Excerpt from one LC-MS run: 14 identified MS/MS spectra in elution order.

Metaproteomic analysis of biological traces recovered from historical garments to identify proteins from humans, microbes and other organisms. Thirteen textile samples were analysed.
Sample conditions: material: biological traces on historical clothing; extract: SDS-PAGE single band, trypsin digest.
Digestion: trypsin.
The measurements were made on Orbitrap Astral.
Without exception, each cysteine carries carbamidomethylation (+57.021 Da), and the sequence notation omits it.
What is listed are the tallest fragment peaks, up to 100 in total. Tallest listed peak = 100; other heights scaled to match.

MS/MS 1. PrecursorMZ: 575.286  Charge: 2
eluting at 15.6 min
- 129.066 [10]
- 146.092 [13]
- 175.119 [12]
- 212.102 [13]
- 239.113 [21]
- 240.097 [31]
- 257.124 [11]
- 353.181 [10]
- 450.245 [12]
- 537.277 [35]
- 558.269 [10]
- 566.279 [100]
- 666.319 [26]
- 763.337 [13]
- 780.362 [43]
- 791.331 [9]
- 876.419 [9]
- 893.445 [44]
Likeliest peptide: QQLNESQFR [very strong, 99%]
Chemical formula: C48H76N16O17 | Explained intensity: 87% | Stretches of unproven order: Q7-F8
Assigned peaks:
- 175.119: y1
- 239.113: b2-18
- 240.097: b2-17
- 257.124: b2
- 353.181: b3-17
- 450.245: y3
- 537.277: y4
- 566.279: precursor-18(2+)
- 666.319: y5
- 763.337: y6-17
- 780.362: y6
- 876.419: y7-17
- 893.445: y7

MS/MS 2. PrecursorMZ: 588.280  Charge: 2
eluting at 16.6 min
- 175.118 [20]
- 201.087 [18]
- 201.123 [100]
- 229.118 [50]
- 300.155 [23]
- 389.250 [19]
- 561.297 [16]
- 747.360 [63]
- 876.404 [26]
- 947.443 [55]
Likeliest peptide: DIAEGEGDLTR [very strong, 99%]
Chemical formula: C47H78N14O21 | Explained intensity: 100% | Stretches of unproven order: D1-I2, G5-E6, G7-D8, L9-T10
Assigned peaks:
- 175.118: y1
- 201.087: internal-AE
- 201.123: a2
- 229.118: b2
- 300.155: b3
- 389.250: y3
- 561.297: y5
- 747.360: y7
- 876.404: y8
- 947.443: y9

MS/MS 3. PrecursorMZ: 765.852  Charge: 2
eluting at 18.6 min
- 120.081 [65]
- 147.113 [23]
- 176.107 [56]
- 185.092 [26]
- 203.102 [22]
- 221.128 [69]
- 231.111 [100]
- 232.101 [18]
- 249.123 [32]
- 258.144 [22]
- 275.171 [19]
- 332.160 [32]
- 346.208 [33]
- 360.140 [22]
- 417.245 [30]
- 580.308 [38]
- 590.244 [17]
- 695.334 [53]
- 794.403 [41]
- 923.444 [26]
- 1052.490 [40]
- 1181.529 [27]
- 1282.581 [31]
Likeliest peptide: FTTEEEVDYAAQK [very strong, 99%]
Chemical formula: C67H99N15O26 | Explained intensity: 91% | Stretches of unproven order: F1-T2
Assigned peaks:
- 120.081: imm. F
- 147.113: y1
- 185.092: internal-TT-18
- 203.102: internal-TT
- 221.128: a2
- 231.111: b2-18
- 249.123: b2
- 258.144: y2-17
- 275.171: y2
- 332.160: b3-18
- 346.208: y3
- 360.140: internal-TEE
- 417.245: y4
- 580.308: y5
- 590.244: b5-18
- 695.334: y6
- 794.403: y7
- 923.444: y8
- 1052.490: y9
- 1181.529: y10
- 1282.581: y11

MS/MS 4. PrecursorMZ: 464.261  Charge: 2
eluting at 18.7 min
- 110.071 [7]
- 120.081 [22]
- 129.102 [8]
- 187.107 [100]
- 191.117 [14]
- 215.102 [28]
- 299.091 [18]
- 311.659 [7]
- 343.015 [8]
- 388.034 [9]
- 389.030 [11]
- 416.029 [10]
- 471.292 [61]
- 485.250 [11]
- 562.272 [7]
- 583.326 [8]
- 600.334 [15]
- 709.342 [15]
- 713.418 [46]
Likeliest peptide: DVIEPNIK [strong, 90%]
Chemical formula: C41H70N10O14 | Explained intensity: 64% | Stretches of unproven order: D1-V2, P5-K8
Assigned peaks:
- 129.102: y1-18
- 187.107: a2
- 215.102: b2
- 471.292: y4
- 600.334: y5
- 713.418: y6

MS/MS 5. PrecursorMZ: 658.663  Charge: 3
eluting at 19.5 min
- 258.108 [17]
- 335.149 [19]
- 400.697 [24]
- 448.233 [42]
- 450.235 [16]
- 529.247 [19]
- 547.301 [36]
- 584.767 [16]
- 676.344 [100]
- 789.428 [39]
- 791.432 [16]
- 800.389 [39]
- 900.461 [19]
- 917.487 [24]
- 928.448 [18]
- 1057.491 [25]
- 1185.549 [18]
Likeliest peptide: ITREDGQQEQIEVLCR [very strong, 99%]
Chemical formula: C80H136N26O30S | Explained intensity: 93% | Stretches of unproven order: I1-Q7, C15-R16
Assigned peaks:
- 258.108: internal-QE
- 335.149: y2
- 400.697: b7(2+)
- 448.233: y3
- 529.247: b9(2+)
- 547.301: y4
- 584.767: b10-17(2+)
- 676.344: y5
- 789.428: y6
- 800.389: b7
- 900.461: y7-17
- 917.487: y7
- 928.448: b8
- 1057.491: b9
- 1185.549: b10

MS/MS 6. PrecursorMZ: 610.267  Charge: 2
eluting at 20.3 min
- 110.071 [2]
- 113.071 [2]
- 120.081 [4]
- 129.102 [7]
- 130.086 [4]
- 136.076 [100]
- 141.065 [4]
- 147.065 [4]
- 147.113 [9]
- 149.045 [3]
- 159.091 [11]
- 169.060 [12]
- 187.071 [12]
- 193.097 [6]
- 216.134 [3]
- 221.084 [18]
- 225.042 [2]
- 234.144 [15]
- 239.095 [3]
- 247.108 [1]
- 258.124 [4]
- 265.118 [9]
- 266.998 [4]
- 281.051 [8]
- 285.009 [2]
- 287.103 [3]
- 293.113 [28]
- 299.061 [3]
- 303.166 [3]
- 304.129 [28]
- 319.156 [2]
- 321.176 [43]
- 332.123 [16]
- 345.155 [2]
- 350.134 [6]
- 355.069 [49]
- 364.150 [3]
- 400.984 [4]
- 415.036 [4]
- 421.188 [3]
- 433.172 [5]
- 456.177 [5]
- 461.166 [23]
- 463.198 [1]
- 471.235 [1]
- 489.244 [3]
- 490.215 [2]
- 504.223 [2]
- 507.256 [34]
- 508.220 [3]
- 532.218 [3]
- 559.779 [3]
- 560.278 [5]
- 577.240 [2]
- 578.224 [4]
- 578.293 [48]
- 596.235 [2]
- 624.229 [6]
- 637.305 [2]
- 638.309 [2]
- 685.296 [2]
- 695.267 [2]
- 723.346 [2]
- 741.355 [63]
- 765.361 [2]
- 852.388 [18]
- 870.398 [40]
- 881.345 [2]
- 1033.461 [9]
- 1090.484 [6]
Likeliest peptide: EGYEYAWSSK [very strong, 99%]
Chemical formula: C56H74N12O19 | Explained intensity: 75% | Stretches of unproven order: none
Assigned peaks:
- 129.102: y1-18
- 130.086: y1-17
- 136.076: imm. Y
- 147.113: y1
- 159.091: imm. W
- 169.060: b2-18
- 187.071: b2
- 216.134: y2-18
- 234.144: y2
- 258.124: internal-AW
- 265.118: internal-YE-28
- 293.113: internal-YE
- 303.166: y3-18
- 321.176: y3
- 332.123: b3-18
- 345.155: internal-AWS
- 350.134: b3
- 364.150: internal-EYA
- 421.188: internal-YAW
- 456.177: internal-YEY
- 461.166: b4-18
- 489.244: y4-18
- 507.256: y4
- 508.220: internal-YAWS
- 560.278: y5-18
- 578.293: y5
- 624.229: b5-18
- 695.267: b6-18
- 723.346: y6-18
- 741.355: y6
- 852.388: y7-18
- 870.398: y7
- 881.345: b7-18
- 1033.461: y8
- 1090.484: y9

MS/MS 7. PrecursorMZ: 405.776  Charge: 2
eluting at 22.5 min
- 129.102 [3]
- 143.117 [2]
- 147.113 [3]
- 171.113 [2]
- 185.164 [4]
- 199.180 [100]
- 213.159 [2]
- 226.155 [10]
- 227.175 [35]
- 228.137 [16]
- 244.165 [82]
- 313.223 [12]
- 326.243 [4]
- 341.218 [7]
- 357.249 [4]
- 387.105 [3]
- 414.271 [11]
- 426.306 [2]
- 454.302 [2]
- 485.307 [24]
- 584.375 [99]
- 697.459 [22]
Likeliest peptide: IIVAGLPK [very strong, 99%]
Chemical formula: C39H71N9O9 | Explained intensity: 93% | Stretches of unproven order: none
Assigned peaks:
- 129.102: y1-18
- 143.117: internal-VA-28
- 147.113: y1
- 171.113: internal-VA
- 185.164: internal-IV-28
- 199.180: a2
- 213.159: internal-IV
- 226.155: y2-18
- 227.175: b2
- 244.165: y2
- 326.243: b3
- 341.218: internal-IVAG
- 357.249: y3
- 414.271: y4
- 426.306: a5
- 454.302: b5
- 485.307: y5
- 584.375: y6
- 697.459: y7

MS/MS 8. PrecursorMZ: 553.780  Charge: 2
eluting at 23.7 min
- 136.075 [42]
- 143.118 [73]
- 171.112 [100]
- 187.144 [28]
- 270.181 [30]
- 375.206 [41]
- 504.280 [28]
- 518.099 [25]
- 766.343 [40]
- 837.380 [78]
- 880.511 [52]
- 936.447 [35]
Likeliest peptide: VAVADFEPMK [strong, 90%]
Chemical formula: C50H79N11O15S | Explained intensity: 70% | Stretches of unproven order: V1-A2, D5-E7, P8-K10
Assigned peaks:
- 143.118: a2
- 171.112: b2
- 270.181: b3
- 375.206: y3
- 766.343: y6
- 837.380: y7
- 936.447: y8

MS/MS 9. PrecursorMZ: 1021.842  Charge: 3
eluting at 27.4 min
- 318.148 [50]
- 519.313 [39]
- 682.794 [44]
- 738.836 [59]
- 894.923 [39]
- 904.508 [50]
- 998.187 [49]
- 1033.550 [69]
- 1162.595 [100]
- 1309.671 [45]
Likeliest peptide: AVM(+15.99)EAESSADREALLAQLEEGQTVTGTIK [strong, 90%]
Chemical formula: C127H215N35O50S | Explained intensity: 75% | Stretches of unproven order: A1-M3, E4-L14, L15-Q17, G21-V24, T25-K29
Assigned peaks:
- 318.148: b3
- 519.313: y5
- 738.836: b14(2+)
- 894.923: b17(2+)
- 904.508: y9
- 1033.550: y10
- 1162.595: y11

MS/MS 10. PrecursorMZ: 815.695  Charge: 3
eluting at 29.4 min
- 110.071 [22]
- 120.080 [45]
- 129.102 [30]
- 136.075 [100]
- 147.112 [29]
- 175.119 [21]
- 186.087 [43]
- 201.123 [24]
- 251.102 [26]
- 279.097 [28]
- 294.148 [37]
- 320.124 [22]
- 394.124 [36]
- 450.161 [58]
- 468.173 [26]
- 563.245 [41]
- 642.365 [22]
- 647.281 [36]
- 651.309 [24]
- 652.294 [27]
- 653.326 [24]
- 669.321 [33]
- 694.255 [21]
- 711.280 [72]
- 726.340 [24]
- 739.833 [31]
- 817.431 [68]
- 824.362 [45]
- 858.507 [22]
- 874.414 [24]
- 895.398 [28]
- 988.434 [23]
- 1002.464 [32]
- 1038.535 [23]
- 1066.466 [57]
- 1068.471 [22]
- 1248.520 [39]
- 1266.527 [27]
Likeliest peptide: QPDGSIAGFDYDIGNALCEQM(+15.99)K [strong, 90%]
Chemical formula: C103H157N27O38S2 | Explained intensity: 71% | Stretches of unproven order: Q1-A7, F9-D10, Y11-D12, G14-N15, C18-Q20
Assigned peaks:
- 120.080: imm. F
- 129.102: y1-18
- 136.075: imm. Y
- 147.112: y1
- 186.087: internal-NA
- 201.123: internal-SI
- 251.102: internal-DY-28
- 279.097: internal-DY
- 294.148: y2
- 320.124: internal-GFD
- 394.124: internal-DYD
- 468.173: b5-17
- 647.281: y5-64
- 651.309: b7-18
- 652.294: b7-17
- 669.321: b7
- 694.255: y5-17
- 711.280: y5
- 726.340: b8
- 824.362: y6
- 895.398: y7
- 988.434: b10
- 1002.464: y9-64
- 1066.466: y9
- 1248.520: b12-18
- 1266.527: b12

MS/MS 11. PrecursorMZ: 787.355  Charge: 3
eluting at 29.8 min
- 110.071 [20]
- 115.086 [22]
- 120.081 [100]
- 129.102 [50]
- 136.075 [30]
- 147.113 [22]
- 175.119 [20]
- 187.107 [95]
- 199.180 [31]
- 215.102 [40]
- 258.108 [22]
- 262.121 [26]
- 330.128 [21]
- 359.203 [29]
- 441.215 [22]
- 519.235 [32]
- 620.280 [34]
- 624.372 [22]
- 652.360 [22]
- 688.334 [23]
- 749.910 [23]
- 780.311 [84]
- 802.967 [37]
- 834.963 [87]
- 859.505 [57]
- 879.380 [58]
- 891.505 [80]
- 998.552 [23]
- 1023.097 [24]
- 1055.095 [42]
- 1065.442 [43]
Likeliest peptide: AAEGM(+15.99)VLAFFNQGEVCTCPSR [strong, 90%]
Chemical formula: C99H154N28O33S3 | Explained intensity: 38% | Stretches of unproven order: A1-L7, A8-Q12, G13-E14, P19-S20
Assigned peaks:
- 115.086: a2
- 120.081: imm. F
- 175.119: y1
- 258.108: internal-AEG
- 359.203: y3
- 519.235: y4
- 620.280: y5
- 688.334: b7
- 780.311: y6
- 879.380: y7
- 1065.442: y9

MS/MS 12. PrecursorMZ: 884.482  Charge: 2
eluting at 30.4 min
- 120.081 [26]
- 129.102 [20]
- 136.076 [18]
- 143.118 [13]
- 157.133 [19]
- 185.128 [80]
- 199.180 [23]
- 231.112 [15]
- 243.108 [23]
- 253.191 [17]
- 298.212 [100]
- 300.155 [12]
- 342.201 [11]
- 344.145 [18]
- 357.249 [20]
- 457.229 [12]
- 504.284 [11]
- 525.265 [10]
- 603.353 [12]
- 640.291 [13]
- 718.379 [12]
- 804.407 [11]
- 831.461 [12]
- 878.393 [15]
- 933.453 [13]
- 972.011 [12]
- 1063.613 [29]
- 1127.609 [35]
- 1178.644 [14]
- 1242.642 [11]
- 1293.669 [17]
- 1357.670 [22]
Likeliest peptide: LALIDDPAQLDVM(+15.99)PLK [very strong, 99%]
Chemical formula: C79H134N18O25S | Explained intensity: 69% | Stretches of unproven order: L1-A2, P7-Q9, P14-K16
Assigned peaks:
- 129.102: y1-18
- 157.133: a2
- 185.128: b2
- 298.212: b3
- 342.201: internal-LID
- 344.145: internal-IDD
- 357.249: y3
- 457.229: internal-LIDD
- 504.284: y4
- 525.265: internal-PAQLD
- 603.353: y5
- 718.379: y6
- 831.461: y7
- 1063.613: y10-64
- 1127.609: y10
- 1178.644: y11-64
- 1242.642: y11
- 1293.669: y12-64
- 1357.670: y12

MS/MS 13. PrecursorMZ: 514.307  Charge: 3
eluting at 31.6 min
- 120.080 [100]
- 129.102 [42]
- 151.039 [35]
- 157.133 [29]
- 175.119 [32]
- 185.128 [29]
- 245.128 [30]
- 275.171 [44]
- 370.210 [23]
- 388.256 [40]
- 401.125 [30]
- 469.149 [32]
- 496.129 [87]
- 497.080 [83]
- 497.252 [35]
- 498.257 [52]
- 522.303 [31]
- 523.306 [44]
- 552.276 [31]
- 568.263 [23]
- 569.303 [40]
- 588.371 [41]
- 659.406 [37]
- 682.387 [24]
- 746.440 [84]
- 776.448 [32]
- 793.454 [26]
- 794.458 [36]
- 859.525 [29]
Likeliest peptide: AGAINAALLSASILGAK [strong, 90%]
Chemical formula: C68H121N19O21 | Explained intensity: 36% | Stretches of unproven order: A1-A7, S12-I13, G15-K17
Assigned peaks:
- 129.102: y1-18
- 275.171: y3
- 370.210: internal-AINA
- 388.256: y4
- 552.276: b7-17
- 569.303: b7
- 588.371: y6
- 659.406: y7
- 682.387: b8
- 746.440: y8
- 859.525: y9

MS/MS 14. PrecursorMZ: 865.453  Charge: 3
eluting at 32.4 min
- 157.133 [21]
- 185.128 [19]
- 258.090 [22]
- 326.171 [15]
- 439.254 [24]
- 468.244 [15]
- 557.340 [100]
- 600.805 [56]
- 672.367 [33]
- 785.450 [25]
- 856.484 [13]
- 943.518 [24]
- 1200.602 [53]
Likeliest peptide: AIATEPEVLLLDEPCSALDPIATR [strong, 90%]
Chemical formula: C113H188N28O39S | Explained intensity: 100% | Stretches of unproven order: A1-I2, A3-E13, P14-C15, P20-R24
Assigned peaks:
- 157.133: a2
- 185.128: b2
- 258.090: internal-PC
- 326.171: internal-PEV
- 439.254: internal-PEVL
- 468.244: b5-18
- 557.340: y5
- 600.805: y11(2+)
- 672.367: y6
- 785.450: y7
- 856.484: y8
- 943.518: y9
- 1200.602: y11